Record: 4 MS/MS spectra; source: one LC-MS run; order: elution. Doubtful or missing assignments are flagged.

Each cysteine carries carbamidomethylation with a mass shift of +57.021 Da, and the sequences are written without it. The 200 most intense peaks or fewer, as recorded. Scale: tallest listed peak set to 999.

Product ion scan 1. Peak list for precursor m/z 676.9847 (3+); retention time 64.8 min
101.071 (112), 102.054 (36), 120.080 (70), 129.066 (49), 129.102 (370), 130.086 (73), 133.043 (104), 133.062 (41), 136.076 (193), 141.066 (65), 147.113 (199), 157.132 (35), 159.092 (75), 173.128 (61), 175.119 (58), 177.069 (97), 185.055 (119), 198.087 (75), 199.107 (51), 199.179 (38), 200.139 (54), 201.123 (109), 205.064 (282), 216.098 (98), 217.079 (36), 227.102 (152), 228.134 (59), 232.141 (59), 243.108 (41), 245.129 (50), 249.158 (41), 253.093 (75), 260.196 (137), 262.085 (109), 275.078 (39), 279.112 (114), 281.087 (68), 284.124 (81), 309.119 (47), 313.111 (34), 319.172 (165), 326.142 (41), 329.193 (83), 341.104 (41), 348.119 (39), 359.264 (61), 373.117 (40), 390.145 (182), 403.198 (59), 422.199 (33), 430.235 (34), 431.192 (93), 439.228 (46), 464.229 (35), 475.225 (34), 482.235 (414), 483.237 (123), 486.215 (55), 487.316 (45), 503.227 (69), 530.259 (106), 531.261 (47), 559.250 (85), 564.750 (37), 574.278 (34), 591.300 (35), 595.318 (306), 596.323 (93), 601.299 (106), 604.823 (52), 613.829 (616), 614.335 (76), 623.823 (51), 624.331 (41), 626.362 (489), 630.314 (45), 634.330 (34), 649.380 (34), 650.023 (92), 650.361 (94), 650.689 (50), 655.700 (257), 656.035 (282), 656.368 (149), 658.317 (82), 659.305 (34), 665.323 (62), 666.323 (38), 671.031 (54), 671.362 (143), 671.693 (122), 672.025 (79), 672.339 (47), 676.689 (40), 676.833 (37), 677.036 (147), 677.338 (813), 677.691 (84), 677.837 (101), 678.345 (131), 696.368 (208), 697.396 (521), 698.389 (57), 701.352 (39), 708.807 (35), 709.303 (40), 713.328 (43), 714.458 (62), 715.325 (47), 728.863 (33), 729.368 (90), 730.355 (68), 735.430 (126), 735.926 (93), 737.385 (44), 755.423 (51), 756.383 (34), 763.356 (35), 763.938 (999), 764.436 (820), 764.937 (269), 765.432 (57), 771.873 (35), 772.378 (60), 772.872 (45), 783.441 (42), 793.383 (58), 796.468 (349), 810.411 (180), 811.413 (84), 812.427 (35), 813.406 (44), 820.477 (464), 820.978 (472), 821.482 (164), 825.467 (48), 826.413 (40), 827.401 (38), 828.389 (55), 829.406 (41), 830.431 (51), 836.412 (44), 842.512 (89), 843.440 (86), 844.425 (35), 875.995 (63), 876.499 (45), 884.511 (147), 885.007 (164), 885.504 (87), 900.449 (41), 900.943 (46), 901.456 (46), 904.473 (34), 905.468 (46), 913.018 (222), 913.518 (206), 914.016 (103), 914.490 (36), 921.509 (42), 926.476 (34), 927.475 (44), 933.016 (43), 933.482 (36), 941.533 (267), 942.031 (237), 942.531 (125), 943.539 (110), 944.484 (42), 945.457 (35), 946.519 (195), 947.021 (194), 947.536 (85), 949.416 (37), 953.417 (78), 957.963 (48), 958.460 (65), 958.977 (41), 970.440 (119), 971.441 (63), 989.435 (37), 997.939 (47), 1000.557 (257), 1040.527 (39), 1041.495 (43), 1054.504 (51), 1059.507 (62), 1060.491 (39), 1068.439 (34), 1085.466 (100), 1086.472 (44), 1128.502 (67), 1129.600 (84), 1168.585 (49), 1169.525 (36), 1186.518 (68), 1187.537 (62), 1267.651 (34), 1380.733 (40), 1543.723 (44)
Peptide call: NN[Deamidated]GAKPFLTDCNTLYSGR
Probability: 85%
Could also be: N[Deamidated]NGAKPFLTDCNTLYSGR (confidence 10%)
Localization is not certain.
Precursor error: -2.4 ppm
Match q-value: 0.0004
Measured neutral mass: 2027.932 Da
Peak annotations under the best match:
120.080 imm F
133.043 imm C(cam)
136.076 imm Y
175.119 y1
232.141 y2
319.172 y3
341.104 b4-17
464.229 y4-18
482.235 y4
483.237 y4 13C
530.259 b10^2
595.318 y5
596.323 y5 13C
696.368 y6
708.807 b13-18^2
709.303 b13-17^2
713.328 b7-17
715.325 y12-17^2
730.355 b7
763.356 y13-18^2
793.383 y7-17
810.411 y7
811.413 y7 13C
826.413 b8-17
827.401 y14-18^2
836.412 y14^2
843.440 b8
900.449 y16^2
900.943 y16^2 13C
926.476 b9-18
944.484 b9
953.417 y8-17
957.963 y17^2
958.460 y17^2 13C
970.440 y8
971.441 y8 13C
1041.495 b10-18
1059.507 b10
1068.439 y9-17
1085.466 y9
1086.472 y9 13C
1186.518 y10
1543.723 y13

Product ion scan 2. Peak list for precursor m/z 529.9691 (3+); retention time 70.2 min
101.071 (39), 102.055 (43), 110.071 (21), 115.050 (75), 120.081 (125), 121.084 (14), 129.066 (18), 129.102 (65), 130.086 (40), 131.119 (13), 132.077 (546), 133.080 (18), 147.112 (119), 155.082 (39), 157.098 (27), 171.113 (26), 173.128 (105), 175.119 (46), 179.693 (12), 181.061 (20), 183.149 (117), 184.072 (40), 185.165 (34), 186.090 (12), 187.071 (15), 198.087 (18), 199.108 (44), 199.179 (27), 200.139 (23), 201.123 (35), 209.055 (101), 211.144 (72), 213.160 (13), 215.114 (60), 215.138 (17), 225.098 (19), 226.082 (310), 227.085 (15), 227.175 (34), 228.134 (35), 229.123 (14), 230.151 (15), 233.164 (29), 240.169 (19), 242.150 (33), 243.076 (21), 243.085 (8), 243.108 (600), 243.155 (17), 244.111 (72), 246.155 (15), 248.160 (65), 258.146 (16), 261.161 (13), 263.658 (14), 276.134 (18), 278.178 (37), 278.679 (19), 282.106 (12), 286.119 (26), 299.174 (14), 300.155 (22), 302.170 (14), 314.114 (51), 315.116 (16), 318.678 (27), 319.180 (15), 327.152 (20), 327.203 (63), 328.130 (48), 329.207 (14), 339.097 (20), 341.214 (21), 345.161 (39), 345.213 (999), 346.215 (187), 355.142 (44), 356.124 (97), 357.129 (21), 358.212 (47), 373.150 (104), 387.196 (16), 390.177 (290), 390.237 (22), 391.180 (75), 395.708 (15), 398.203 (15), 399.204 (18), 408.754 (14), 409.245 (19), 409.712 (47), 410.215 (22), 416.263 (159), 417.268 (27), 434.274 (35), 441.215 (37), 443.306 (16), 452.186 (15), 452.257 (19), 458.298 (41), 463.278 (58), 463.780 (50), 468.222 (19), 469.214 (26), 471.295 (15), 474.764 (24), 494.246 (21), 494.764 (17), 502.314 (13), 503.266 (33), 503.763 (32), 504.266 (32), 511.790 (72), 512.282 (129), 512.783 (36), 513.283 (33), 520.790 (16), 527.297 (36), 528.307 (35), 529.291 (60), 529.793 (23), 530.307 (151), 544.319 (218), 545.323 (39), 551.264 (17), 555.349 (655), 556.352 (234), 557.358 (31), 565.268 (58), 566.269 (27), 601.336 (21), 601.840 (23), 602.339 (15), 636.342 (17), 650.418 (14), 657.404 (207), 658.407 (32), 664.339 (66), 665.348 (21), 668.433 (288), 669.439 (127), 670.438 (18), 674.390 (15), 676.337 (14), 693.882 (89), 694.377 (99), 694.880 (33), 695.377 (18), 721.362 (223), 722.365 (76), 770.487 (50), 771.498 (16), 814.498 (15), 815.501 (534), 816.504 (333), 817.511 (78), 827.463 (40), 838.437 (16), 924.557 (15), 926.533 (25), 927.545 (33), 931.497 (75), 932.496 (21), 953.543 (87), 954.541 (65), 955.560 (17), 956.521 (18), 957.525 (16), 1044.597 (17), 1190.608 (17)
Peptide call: LGHADAVGPILQGIAR
Probability: 90%
Could also be: -
Precursor error: -2.4 ppm
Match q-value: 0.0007
Measured neutral mass: 1586.885 Da
Peak annotations:
101.071 imm Q
110.071 imm H
171.113 b2
175.119 y1
246.155 y2
329.207 y6^2
409.712 b9^2
410.215 b9^2 13C
416.263 y4
417.268 y4 13C
434.274 y8^2
527.297 y5-17
544.319 y5
545.323 y5 13C
565.268 b6
566.269 b6 13C
636.342 a7
657.404 y6
658.407 y6 13C
664.339 b7
665.348 b7 13C
721.362 b8
722.365 b8 13C
770.487 y7
924.557 y9
931.497 b10
932.496 b10 13C

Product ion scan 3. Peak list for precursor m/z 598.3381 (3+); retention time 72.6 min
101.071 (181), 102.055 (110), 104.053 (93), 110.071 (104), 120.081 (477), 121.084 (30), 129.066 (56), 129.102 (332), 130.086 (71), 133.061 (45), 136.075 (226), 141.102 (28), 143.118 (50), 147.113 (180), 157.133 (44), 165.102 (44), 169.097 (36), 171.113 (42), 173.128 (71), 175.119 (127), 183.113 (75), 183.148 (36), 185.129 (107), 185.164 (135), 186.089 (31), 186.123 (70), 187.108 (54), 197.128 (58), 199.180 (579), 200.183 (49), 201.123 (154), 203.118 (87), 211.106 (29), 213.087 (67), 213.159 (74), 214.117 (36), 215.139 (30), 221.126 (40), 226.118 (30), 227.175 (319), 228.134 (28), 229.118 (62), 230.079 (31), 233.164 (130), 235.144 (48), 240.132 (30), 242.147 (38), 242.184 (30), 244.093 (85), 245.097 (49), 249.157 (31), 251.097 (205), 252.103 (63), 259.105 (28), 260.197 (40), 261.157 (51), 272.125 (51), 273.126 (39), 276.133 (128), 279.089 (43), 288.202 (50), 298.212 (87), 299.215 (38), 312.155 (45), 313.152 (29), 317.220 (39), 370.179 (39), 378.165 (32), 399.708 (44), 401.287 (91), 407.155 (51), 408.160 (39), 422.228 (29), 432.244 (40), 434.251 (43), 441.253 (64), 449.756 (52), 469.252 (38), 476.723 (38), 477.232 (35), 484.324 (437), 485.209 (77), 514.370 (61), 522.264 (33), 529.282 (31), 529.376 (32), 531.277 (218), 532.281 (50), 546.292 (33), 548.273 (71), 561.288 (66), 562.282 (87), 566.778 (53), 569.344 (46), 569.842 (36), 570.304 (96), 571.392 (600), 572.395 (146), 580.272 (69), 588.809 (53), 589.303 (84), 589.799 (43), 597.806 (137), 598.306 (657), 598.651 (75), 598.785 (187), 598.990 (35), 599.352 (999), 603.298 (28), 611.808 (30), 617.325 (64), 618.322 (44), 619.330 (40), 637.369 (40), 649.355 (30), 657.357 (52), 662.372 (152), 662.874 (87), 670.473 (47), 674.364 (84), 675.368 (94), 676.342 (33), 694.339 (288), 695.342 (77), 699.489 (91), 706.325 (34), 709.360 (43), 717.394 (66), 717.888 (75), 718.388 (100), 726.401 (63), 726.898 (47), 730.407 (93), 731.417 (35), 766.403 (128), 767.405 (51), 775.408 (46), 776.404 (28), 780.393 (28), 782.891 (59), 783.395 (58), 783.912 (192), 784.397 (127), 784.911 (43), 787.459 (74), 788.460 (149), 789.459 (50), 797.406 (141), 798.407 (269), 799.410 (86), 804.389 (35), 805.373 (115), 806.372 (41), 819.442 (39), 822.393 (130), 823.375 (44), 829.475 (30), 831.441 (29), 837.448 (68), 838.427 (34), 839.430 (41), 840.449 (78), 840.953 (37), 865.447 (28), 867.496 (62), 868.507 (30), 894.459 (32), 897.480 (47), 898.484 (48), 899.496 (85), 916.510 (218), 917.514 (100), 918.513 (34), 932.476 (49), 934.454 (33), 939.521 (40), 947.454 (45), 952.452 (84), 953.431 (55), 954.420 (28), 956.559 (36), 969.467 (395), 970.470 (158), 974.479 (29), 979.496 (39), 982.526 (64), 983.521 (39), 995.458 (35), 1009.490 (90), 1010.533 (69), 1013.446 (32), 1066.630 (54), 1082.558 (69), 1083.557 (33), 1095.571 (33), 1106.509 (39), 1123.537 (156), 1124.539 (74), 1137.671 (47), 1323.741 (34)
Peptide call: KLLD[Dehydrated]QGEAGDNVGLLLR
Probability: 25%
Could also be: KLLDQGE[Dehydrated]AGDNVGLLLR (confidence 10%); another sequence or form (confidence 65%)
Localization is not certain.
Measured neutral mass: 1791.992 Da
Peak annotations under the best match:
101.071 imm Q
102.055 imm E
175.119 y1
242.184 b2
288.202 y2
401.287 y3
514.370 y4
562.282 b11^2
570.304 y11-17^2
571.392 y5
572.395 y5 13C
603.298 b12-17^2
611.808 b12^2
637.369 b6
766.403 b7
767.405 b7 13C
819.442 b8-18
837.448 b8
894.459 b9
939.521 y9-17
956.559 y9
1009.490 b10
1106.509 b11-17
1123.537 b11
1124.539 b11 13C

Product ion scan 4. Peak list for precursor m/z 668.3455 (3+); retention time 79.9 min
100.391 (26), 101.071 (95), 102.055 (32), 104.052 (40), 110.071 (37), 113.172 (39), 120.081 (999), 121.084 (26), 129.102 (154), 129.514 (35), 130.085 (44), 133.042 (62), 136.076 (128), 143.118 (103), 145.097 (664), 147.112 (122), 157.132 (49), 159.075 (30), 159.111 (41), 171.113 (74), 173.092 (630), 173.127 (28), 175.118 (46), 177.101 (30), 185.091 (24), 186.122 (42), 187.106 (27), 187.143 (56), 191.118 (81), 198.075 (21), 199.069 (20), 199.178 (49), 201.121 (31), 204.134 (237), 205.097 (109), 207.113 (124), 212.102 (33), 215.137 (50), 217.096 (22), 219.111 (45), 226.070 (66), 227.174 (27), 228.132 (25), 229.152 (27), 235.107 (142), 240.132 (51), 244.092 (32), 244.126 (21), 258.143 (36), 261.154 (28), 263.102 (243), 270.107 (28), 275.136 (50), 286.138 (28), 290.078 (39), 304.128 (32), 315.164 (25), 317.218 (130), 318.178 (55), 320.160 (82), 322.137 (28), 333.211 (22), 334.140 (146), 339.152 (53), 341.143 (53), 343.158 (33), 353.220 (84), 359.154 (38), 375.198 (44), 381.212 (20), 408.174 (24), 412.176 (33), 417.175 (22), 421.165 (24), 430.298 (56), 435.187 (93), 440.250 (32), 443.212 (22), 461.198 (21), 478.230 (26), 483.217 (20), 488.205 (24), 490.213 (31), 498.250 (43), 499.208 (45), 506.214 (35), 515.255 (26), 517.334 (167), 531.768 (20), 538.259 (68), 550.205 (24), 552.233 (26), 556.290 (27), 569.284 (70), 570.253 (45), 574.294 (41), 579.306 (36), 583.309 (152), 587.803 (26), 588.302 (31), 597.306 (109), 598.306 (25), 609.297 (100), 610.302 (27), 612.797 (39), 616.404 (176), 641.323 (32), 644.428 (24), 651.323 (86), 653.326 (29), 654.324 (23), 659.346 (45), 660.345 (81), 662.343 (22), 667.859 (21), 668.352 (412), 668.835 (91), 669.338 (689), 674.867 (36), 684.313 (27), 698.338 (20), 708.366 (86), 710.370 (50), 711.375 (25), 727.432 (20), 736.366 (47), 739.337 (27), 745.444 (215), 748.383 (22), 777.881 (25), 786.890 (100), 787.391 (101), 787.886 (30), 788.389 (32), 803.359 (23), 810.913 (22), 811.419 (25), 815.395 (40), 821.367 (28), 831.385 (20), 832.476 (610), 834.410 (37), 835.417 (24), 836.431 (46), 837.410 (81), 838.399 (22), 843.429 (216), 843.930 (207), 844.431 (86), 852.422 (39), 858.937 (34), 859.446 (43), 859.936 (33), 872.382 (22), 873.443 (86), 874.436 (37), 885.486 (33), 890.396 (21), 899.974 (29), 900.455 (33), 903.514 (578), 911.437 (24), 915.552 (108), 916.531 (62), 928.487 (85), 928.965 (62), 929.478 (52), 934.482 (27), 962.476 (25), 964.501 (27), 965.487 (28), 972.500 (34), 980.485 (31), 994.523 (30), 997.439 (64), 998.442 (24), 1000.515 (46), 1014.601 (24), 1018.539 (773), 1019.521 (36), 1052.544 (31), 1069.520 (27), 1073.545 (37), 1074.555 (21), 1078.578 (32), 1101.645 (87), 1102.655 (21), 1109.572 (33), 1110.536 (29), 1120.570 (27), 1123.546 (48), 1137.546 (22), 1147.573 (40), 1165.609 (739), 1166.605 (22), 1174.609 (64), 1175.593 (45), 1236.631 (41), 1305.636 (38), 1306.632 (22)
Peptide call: FGILD[Dehydrated]GLMTTVHSTTATQK
Probability: 70%
Could also be: another sequence or form (confidence 30%)
Measured neutral mass: 2002.015 Da
Peak annotations:
101.071 imm Q
104.052 imm M
110.071 imm H
120.081 imm F
121.084 imm F 13C
129.102 y1-18
130.085 y1-17
147.112 y1
177.101 a2
205.097 b2
258.143 y2-17
318.178 b3
587.803 y11^2
588.302 y11^2 13C
653.326 y12^2
662.343 parent-18^3
777.881 y15-18^2
786.890 y15^2
787.391 y15^2 13C
787.886 y15^2 13C2
788.389 y15^2 13C3
811.419 b8-18
834.410 y16-18^2
843.429 y16^2
843.930 y16^2 13C
844.431 y16^2 13C2
873.443 y8
899.974 y17^2
928.487 y18^2
928.965 b18^2
972.500 y9
1073.545 y10
1074.555 y10 13C
1174.609 y11
1305.636 y12
1306.632 y12 13C

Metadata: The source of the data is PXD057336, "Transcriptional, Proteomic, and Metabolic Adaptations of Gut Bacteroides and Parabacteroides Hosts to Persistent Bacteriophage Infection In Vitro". Protease: trypsin. Fragmentation by HCD; spectra measured on Orbitrap Exploris 480.